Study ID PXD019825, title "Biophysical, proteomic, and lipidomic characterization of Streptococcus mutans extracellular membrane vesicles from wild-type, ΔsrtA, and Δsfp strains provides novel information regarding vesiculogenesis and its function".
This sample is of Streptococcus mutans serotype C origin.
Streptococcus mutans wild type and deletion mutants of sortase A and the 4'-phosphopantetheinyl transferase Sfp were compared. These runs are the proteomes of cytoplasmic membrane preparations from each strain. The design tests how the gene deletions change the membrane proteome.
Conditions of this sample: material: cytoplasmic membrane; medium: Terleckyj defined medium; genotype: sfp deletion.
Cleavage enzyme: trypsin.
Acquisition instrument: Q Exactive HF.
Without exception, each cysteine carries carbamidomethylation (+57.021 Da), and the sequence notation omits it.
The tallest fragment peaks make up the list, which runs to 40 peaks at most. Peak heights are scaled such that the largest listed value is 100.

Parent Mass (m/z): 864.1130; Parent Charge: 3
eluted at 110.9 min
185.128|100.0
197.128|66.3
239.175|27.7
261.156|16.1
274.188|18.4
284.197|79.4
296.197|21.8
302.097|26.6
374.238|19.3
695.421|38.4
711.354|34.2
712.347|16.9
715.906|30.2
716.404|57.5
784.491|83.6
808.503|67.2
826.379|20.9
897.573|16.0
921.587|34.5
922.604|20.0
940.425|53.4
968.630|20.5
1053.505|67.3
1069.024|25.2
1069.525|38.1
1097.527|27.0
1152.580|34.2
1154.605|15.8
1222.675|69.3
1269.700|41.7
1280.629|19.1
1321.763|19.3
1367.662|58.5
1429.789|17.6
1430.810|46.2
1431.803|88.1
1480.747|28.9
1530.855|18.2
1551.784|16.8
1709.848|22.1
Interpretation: IAVLGPGSWGTALSQVLNDNGHEVR, fairly high, 90%
Mods: none; Precursor error: -4.9 ppm; Intensity explained: 42%; Cleavages seen: 15 of 24; Protein: Glycerol-3-phosphate dehydrogenase [NAD(P)+] (gpsA, Q93D83); Taxon: Streptococcus mutans; Order taken from the database: I1-A2, P6-W9, G10-T11, N20-E23, V24-R25
Annotated peaks:
| m/z | ion |
|---|---|
| 185.128 | b2 |
| 274.188 | y2 |
| 284.197 | b3 |
| 711.354 | y6 |
| 826.379 | y7 |
| 940.425 | y8 |
| 1053.505 | y9 |
| 1069.024 | y20++ |
| 1069.525 | y20++ 13C |
| 1097.527 | y21++ |
| 1152.580 | y10 |
| 1280.629 | y11 |
| 1367.662 | y12 |
| 1480.747 | y13 |
| 1551.784 | y14 |
| 1709.848 | y16 |
Further peaks fit a co-eluting peptide: TNRPLLIIADDVDGEALPTLVLNK (3+, m/z 864.16): y2 261.156, y3 374.238, b6 695.421, y7 784.491, b7 808.503, y8 897.573, b8 921.587, b11 1222.675, y12 1269.700